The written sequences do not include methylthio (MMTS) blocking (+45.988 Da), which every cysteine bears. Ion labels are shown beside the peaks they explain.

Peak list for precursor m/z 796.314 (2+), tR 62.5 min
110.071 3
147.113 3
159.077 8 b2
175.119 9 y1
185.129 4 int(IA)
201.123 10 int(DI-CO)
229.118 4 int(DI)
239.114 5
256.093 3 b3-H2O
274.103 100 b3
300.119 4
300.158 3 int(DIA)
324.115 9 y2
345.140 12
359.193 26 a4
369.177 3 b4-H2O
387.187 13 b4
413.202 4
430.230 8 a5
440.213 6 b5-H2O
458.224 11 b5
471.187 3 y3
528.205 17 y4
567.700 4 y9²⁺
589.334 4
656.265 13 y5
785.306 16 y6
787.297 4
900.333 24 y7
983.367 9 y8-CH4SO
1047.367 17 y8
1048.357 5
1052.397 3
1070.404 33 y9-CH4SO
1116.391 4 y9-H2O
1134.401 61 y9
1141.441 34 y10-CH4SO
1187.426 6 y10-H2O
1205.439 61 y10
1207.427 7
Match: TGDIASM[Oxidation]DEQGFCR 99%
Mods: oxidation on M7; Molecular formula: C62H98N18O25S3; Intensity explained: 90%; Bond coverage: 12 of 13; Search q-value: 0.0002; Measured neutral mass: 1590.613 Da

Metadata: Taxon: Rattus norvegicus. The sample: strain: BXH6 recombinant inbred; material: liver; genotype: wild type. The proteins underwent trypsin digestion. Measured on Orbitrap Exploris 480 (HCD).